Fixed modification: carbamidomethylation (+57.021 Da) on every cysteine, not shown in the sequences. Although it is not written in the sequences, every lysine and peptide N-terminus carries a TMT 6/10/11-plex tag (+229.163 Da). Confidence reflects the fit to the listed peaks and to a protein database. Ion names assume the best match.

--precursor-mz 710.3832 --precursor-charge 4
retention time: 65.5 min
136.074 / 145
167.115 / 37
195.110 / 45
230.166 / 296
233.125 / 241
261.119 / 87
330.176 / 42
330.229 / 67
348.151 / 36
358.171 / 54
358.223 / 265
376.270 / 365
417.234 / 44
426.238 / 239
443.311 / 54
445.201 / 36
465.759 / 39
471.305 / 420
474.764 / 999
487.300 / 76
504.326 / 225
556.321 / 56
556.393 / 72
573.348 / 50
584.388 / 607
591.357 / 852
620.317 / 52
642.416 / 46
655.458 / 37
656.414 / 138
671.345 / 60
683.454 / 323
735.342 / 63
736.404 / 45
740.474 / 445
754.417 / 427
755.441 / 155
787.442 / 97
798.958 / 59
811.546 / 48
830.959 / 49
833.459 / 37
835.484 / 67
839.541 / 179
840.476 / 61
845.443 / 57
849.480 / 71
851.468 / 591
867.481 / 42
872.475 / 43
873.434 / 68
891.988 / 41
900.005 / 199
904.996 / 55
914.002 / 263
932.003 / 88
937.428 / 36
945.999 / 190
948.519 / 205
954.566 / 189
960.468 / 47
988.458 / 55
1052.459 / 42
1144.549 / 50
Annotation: 376.27: y1+ +K, 504.33: y2+ +Q, 591.36: y3+ +S, 754.42: y4+ +Y, 851.47: y5+ +P, 426.24: y5++, 948.52: y6+ +P, 474.76: y6++, 358.22: b1+ +Q, 471.31: b2+ +L, 584.39: b3+ +I, 683.45: b4+ +V, 740.47: b5+ +G, 839.54: b6+ +V, 954.57: b7+ +N[Deamidated], 656.41: b8++ +K, 787.44: b10++ +M[Oxidation]D, 830.96: b11++ +S, 946.00: b13++ +TE, 487.30: y2-NH3+, 573.35: y3-H2O+, 736.40: y4-H2O+, 833.46: y5-H2O+, 417.23: y5-H2O++, 465.76: y6-H2O++, 872.48: b12-H2O++, 330.23: a1+, 443.31: a2+, 556.39: a3+, 655.46: a4+, 811.55: a6+, 167.12: PP-CO internal, 195.11: PP internal, 233.13: PY-CO internal, 261.12: PY internal, 348.15: PYS internal, 358.17: PPY internal, 445.20: PPYS internal, 620.32: N[Deamidated]KM[Oxidation] internal, 735.34: N[Deamidated]KM[Oxidation]D internal, 136.07: immonium Y, 230.17: whole tag
Match: QLIVGVN[Deamidated]KM[Oxidation]DSTEPPYSQK, 99%
PTMs: deamidation on N7 and oxidation on M9; Molecular formula: C117[13C]12H211N26[15N]3O39S; Explained intensity: 84%; Protein's organism: Mus musculus; Neutral mass: 2837.504 Da

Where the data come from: Species of origin: Mus musculus. Recorded for this sample: run type: fraction series; material: striatum; mixed conditions: vehicle + L-dopa and sitagliptin + L-dopa; fraction: fraction 07. Cleavage enzyme: trypsin. Instrument and fragmentation method: Orbitrap Exploris 240, HCD.